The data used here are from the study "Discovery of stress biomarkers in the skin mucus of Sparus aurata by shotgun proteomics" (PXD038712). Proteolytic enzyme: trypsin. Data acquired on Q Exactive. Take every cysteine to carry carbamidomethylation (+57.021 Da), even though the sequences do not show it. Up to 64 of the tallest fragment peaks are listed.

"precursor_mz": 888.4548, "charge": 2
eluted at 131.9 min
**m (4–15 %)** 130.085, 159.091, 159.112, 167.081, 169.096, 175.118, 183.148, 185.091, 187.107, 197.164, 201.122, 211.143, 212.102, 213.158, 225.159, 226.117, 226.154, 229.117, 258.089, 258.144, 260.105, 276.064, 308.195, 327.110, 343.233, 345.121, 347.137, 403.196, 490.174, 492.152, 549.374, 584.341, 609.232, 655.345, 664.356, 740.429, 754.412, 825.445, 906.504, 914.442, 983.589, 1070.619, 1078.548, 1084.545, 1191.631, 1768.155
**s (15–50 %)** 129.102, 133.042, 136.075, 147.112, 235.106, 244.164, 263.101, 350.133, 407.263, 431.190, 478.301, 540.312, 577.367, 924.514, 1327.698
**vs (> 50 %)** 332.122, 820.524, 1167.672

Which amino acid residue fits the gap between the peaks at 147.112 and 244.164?
The gap equals 97.052 and corresponds to proline (P), which has a residue mass of 97.053.

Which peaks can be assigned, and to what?
ion	m/z
y1-H2O	129.102
y1-NH3	130.085
immonium C(cam)	133.042
immonium Y	136.075
y1	147.112
internal SV-CO	159.112
internal PS-H2O	167.081
internal SV-H2O	169.096
internal PL-CO	183.148
internal PS	185.091
internal SV	187.107
internal PL	211.143
internal LV	213.158
y2-H2O	226.154
a2	235.106
y2	244.164
internal CP	258.089
internal VC	260.105
b2	263.101
internal PPL	308.195
internal CPS-H2O	327.110
b3-H2O	332.122
y3	343.233
internal CPS	345.121
internal SVC	347.137
b3	350.133
internal PPLV	407.263
b4-H2O	431.190
internal PPLVA	478.301
internal PPLVAV	577.367
y11++	584.341
b5	609.232
y12-H2O++	655.345
y12++	664.356
y8	820.524
y9	983.589
y10	1070.619
y11	1167.672
y12	1327.698

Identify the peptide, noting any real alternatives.
DFSVCPSYPPLVAVPK
Confidence: almost certain, 99%